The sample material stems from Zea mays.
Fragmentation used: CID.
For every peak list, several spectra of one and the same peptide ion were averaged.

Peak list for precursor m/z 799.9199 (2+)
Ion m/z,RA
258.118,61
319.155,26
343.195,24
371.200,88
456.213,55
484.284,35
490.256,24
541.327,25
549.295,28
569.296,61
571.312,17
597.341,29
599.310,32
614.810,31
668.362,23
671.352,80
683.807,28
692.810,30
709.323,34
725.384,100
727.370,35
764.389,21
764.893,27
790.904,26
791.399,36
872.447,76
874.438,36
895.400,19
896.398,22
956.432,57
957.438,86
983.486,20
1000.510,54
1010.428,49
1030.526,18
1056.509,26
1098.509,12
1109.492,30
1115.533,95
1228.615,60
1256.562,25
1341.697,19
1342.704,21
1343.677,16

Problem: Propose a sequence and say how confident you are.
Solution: AWLLDQFGVLHDGK (confidence 0.99)

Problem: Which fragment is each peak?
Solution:
725.38	y7
1115.53	y10
371.20	b3
671.35	y12++
872.45	y8
569.30	y5
258.12	b2
1228.62	y11
456.21	y4
1000.51	y9
791.40	precursor-NH3++
874.44	b7
484.28	b4
727.37	b6
599.31	b5
614.81	y11++
764.89	y13++ isotope
319.16	y3
790.90	precursor-H2O++
668.36	y6
1342.70	y12 isotope
764.39	y13++
983.49	y9-NH3
1341.70	y12
1030.53	b9
571.31	a5
1098.51	y10-NH3

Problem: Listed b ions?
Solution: b2, b3, b4, b5, b6, b7 and b9.

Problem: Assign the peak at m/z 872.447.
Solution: Identity of m/z 872.447: y8 - the last 8 residues (FGVLHDGK), charge 1+.